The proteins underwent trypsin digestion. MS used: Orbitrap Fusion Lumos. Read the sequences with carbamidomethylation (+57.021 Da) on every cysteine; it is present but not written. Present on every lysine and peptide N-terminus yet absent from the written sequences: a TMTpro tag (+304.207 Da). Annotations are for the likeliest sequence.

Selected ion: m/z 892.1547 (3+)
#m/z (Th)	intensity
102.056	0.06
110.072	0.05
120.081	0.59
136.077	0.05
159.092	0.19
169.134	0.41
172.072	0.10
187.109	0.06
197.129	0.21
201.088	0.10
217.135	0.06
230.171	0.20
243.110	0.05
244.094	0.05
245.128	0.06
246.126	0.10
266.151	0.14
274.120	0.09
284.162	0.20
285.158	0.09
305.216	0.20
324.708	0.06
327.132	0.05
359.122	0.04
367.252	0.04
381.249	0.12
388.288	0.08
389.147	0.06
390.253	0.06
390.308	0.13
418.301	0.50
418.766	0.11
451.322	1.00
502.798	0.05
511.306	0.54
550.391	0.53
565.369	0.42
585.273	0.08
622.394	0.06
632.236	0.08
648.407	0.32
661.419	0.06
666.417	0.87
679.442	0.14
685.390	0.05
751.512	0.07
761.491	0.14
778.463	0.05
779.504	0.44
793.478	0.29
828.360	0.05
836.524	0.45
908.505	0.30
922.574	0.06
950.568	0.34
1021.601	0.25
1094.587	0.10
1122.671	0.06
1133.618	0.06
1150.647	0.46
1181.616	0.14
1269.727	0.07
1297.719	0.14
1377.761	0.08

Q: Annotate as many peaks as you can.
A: 451.322: y1, 666.417: b3, 120.081: immonium F, 550.391: y2, 418.301: b1, 1150.647: b8, 836.524: b5, 779.504: b4, 565.369: b2, 169.134: int. PV-CO, 950.568: b6, 648.407: b3-H2O, 908.505: y5, 793.478: y4, 1021.601: b7, 197.129: int. PV, 305.216: intact tag, 284.162: int. PVS, 159.092: immonium W, 1297.719: b9, 1181.616: y7, 761.491: b4-H2O, 266.151: int. PVS-H2O, 390.308: a1, 1094.587: y6, 246.126: int. SW-CO, 201.088: int. AE, 172.072: int. GN, 274.120: int. SW, 285.158: int. LGN, 585.273: int. PVSWD, 1269.727: a9, 751.512: a4, 245.128: int. FP, 1133.618: b8-NH3, 661.419: y3-H2O, 187.109: int. VS, 922.574: a6, 102.056: immonium E, 389.147: int. SWD, 217.135: int. FP-CO, 244.094: int. NE, 243.110: int. GNA, 359.122: int. DNE

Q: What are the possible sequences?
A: IFTLGNAEFPVSWDNEVK [near certain]

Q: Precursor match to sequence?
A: The deviation from the calculated m/z of 892.1506 is +4.6 ppm.

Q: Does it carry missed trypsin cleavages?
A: Zero missed sites.